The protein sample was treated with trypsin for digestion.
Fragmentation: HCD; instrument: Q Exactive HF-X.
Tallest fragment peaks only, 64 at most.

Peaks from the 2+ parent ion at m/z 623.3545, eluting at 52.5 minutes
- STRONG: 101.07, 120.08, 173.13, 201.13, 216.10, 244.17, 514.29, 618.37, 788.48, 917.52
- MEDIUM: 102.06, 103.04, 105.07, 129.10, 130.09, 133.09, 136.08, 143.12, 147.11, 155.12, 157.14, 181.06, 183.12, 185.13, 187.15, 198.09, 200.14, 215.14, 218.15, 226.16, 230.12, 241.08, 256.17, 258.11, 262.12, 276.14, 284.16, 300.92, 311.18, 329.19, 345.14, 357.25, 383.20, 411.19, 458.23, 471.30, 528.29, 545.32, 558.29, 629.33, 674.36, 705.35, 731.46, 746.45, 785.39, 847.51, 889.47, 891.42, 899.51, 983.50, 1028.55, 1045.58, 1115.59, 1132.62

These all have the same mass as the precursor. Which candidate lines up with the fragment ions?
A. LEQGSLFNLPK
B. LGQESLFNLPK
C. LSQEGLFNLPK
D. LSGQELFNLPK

Option C, LSQEGLFNLPK.

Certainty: 0.99
Peak assignments:
101.07	Imm-Q
102.06	Imm-E
120.08	Imm-F
129.10	y_1-H2O
130.09	y_1-NH3
147.11	y_1
173.13	a_2
183.12	b_2-H2O
198.09	SQ-H2O internal
201.13	b_2
216.10	SQ internal
226.16	y_2-H2O
230.12	QE-CO internal
244.17	y_2
258.11	QE internal
262.12	FN internal
311.18	b_3-H2O
329.19	b_3
345.14	SQE internal
357.25	y_3
458.23	b_4
471.30	y_4
514.29	y_9-H2O++
618.37	y_5
731.46	y_6
788.48	y_7
899.51	y_8-H2O
917.52	y_8
1028.55	y_9-NH3
1045.58	y_9
1115.59	y_10-NH3
1132.62	y_10